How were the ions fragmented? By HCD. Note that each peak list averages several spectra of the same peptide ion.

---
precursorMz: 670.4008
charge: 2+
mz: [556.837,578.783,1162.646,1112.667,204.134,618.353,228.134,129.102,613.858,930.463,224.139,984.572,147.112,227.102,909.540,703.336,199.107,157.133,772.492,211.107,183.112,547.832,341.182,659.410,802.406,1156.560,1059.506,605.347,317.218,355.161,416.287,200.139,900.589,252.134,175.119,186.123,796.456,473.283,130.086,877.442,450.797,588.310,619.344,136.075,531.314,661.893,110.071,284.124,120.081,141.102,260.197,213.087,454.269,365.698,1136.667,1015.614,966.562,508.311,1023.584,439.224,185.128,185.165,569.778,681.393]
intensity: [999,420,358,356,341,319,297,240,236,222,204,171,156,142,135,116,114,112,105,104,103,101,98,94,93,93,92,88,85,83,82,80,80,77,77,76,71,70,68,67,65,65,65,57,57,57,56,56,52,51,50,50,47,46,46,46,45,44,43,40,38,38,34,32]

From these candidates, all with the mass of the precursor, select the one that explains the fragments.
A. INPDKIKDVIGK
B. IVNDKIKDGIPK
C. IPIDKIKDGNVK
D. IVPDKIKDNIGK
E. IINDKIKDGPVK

A fits best.

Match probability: 99%
Annotated peaks: y1-H2O = 129.102, y1-NH3 = 130.086, y1 = 147.112, y2-H2O = 186.123, a2 = 200.139, y2 = 204.134, b2-NH3 = 211.107, internal PD = 213.087, b2 = 228.134, y3 = 317.218, internal PDK = 341.182, y4 = 416.287, y8^2+ = 450.797, internal PDKI = 454.269, y9^2+ = 508.311, y5 = 531.314, y10-H2O^2+ = 547.832, y10^2+ = 556.837, y11-NH3^2+ = 605.347, y11^2+ = 613.858, y6 = 659.410, p-NH3^2+ = 661.893, b6 = 681.393, y7 = 772.492, y8 = 900.589, y9 = 1015.614, b9 = 1023.584, y10 = 1112.667, b10 = 1136.667